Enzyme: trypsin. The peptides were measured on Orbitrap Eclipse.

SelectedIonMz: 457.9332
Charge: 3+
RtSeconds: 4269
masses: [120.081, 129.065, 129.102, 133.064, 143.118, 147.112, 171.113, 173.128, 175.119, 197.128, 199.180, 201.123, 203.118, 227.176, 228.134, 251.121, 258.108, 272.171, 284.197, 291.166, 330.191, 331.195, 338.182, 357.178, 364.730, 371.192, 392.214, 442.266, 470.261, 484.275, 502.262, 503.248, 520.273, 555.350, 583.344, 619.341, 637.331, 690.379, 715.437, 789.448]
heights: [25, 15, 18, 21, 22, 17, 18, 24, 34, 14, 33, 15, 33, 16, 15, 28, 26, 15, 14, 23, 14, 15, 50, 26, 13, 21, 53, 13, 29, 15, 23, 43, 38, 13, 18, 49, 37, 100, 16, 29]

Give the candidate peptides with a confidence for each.
LLGAEVVAVQTGSK
Reliability: confident

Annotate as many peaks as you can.
| m/z | ion |
|---|---|
| 147.112 | y1 |
| 291.166 | y3 |
| 392.214 | y4 |
| 520.273 | y5 |
| 619.341 | y6 |
| 690.379 | y7 |
| 789.448 | y8 |
| 227.176 | b2 |
| 284.197 | b3 |
| 484.275 | b5 |
| 583.344 | b6 |
| 129.102 | y1-H2O |
| 502.262 | y5-H2O |
| 503.248 | y5-NH3 |
| 199.180 | a2 |
| 555.350 | a6 |
| 129.065 | int GA |
| 143.118 | int LG-CO |
| 171.113 | int LG |
| 228.134 | int VQ |
| 258.108 | int GAE |
| 357.178 | int GAEV |
| 371.192 | int LGAE |

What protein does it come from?
Tryptophan synthase beta chain (trpB, P9WFX9), residues 176 to 189.